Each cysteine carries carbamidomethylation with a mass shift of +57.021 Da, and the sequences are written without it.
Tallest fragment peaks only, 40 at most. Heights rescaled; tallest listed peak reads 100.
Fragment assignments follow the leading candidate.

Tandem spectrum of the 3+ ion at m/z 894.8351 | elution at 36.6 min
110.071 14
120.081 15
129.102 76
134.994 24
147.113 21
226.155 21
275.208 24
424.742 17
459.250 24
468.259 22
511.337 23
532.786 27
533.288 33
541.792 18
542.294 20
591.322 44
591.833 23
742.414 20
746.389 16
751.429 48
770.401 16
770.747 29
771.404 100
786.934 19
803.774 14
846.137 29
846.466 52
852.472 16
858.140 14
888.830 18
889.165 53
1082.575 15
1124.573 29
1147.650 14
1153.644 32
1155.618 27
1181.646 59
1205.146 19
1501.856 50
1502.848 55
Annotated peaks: 110.071 [H immonium], 120.081 [F immonium], 129.102 [y1-H2O], 147.113 [y1], 226.155 [internal PK], 275.208 [y2], 424.742 [b8^2+], 459.250 [b9-H2O^2+], 468.259 [b9^2+], 511.337 [y4], 532.786 [b10-H2O^2+], 533.288 [b10-H2O^2+ isotope], 541.792 [b10^2+], 542.294 [b10^2+ isotope], 591.322 [b11^2+], 742.414 [y13-H2O^2+], 751.429 [y13^2+], 888.830 [p-H2O^3+], 889.165 [p-NH3^3+], 1082.575 [b10], 1147.650 [y10], 1153.644 [a11], 1181.646 [b11], 1501.856 [y13], 1502.848 [y13 isotope]
Match: LRN[Deamidated]GHVGISFVPKETGEHLVHVKK
Confidence: probable
Other possibilities: none in contention
Modifications: deamidation on N3 | Chemical formula: C121H196N36O33 | Monoisotopic mass: 2681.4766 Da | Error: +2.6 ppm | Observed mass: 2681.483 Da | Order taken from the database: L1-I8, P12-E14, T15-V20, H21-V22

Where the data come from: Organism(s): Homo sapiens. Tissue homogenised in OFFGel buffer (urea, thiourea, DTT); 2 mg protein OFFGel fractionated (pH 3-10, 12 fractions); acetone precipitation, reduction, alkylation, trypsin digestion, stage-tip cleanup; 120 min acetonitrile gradient on Q Exactive, DDA. Experimental condition: run type: fraction series; material: ureter tissue; clinical group: healthy; extract: whole tissue protein extract, OFFGel isoelectric focusing prefractionation, tryptic digest; method: Q Exactive, 120 min reversed-phase gradient, DDA; fraction: OFFGel fraction 6. Proteins were proteolysed with trypsin. Fragment ions were generated by HCD.